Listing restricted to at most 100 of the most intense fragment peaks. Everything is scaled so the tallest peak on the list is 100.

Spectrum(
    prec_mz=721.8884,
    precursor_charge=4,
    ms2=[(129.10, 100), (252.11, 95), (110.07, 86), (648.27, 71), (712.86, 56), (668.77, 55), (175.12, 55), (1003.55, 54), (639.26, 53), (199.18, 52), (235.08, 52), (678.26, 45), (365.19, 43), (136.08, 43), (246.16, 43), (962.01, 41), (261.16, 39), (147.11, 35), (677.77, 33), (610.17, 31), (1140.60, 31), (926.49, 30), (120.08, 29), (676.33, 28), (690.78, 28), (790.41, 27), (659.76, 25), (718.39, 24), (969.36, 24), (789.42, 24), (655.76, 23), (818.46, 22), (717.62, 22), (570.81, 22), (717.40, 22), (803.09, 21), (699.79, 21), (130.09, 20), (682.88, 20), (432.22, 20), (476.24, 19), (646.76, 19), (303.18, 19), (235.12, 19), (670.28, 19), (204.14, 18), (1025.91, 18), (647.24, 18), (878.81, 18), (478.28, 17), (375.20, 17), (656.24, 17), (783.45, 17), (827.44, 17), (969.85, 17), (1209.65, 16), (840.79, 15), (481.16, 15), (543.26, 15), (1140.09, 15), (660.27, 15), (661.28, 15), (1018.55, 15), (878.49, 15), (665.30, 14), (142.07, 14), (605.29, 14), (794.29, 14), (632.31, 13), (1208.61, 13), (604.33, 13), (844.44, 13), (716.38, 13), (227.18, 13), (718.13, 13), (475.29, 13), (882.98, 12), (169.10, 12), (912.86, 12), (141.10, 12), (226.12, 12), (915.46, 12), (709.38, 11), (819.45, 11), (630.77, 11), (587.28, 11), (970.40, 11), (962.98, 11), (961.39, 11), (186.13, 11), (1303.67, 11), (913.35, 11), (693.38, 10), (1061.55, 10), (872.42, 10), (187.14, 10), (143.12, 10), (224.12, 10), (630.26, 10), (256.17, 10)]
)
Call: NHIIKDQLASK[Carbamidomethyl]YLYHGQTLETLGGK [very likely]
Modified residues: carbamidomethylation on K11
Calculated mass: 2883.5243 Da
Share of listed intensity explained: 40%
Bond coverage: 19 of 24
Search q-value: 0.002
Precursor neutral mass: 2883.524 Da
Peak annotations:
129.10 → y1-H2O+
252.11 → b2+
110.07 → H immonium
1003.55 → y10+
235.08 → b2-NH3+
365.19 → b3+
136.08 → Y immonium
962.01 → y17++
261.16 → y3+
147.11 → y1+
1140.60 → y11+
926.49 → y16++
790.41 → y14++
818.46 → y8+
570.81 → y11++
717.40 → parent-H2O++++
803.09 → y21+++
130.09 → y1-NH3+
204.14 → y2+
478.28 → b4+
840.79 → y22+++
1140.09 → y20++
1018.55 → y18++
878.49 → y23+++
604.33 → y6+
475.29 → y5+
882.98 → y15++
186.13 → y2-H2O+
1303.67 → y12+
693.38 → y24++++
224.12 → a2+

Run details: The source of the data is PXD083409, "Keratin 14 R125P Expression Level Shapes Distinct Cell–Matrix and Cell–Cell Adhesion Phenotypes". Species sampled: Homo sapiens. Conditions of this sample: material: integrin adhesion complexes from keratinocytes; time: 72 h culture; extract: DTBP-crosslinked integrin adhesion complex isolation, in-gel trypsin digestion. Digestion was done with trypsin. The instrument used was Q Exactive HF.